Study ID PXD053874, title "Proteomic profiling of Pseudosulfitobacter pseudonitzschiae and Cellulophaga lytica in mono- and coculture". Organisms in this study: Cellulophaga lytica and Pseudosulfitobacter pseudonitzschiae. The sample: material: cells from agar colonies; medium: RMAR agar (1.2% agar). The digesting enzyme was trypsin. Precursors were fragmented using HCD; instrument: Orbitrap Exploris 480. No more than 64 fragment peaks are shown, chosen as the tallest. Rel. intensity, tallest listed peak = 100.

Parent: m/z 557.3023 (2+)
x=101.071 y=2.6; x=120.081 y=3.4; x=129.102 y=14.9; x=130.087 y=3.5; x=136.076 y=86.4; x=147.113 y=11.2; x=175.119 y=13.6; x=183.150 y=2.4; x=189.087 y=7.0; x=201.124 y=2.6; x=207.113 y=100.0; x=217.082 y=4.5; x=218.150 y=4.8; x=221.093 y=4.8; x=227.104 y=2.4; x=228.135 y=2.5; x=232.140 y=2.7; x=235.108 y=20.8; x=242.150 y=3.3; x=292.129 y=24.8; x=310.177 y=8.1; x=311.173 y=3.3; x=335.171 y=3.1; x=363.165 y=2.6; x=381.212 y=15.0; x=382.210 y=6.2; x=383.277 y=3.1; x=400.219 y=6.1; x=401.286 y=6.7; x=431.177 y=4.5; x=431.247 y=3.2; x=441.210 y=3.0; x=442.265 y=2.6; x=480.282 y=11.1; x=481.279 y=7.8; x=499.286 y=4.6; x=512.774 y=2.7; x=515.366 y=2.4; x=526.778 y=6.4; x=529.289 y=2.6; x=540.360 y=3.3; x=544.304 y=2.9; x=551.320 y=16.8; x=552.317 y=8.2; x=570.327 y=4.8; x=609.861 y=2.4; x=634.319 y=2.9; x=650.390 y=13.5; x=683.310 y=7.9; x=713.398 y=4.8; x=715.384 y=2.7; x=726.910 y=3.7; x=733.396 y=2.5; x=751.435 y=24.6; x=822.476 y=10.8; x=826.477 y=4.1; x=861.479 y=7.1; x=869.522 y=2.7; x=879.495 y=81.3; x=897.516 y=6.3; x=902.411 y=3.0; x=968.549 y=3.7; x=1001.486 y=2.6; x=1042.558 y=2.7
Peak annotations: y1 at 147.113, y2 at 310.177, y3 at 381.212, y4 at 480.282, y5 at 551.320, y6 at 650.390, y7 at 751.435, y8 at 822.476, y9 at 879.495, y10 at 1042.558, b2 at 235.108, b3 at 292.129, b4 at 363.165, b7 at 634.319, y1-H2O at 129.102, y1-NH3 at 130.087, y9-H2O at 861.479, y9-H2O²⁺ at 431.247, y10-H2O²⁺ at 512.774, b8-H2O at 715.384, a2 at 207.113, a4 at 335.171, internal TV at 201.124, internal YG at 221.093, internal AVA at 242.150, Imm-Y at 136.076
Possible sequences: {"AYGATVAVAYK": 0.99}
Mods: none
Molecular formula: C52H80N12O15
Monoisotopic mass: 1112.5866 Da
Mass error: +3.1 ppm
Protein match: Outer membrane protein beta-barrel domain-containing protein (Celly_2043, F0RDV4)
Protein's organism: Cellulophaga lytica
Measured neutral mass: 1112.590 Da
Order not shown by the fragments: none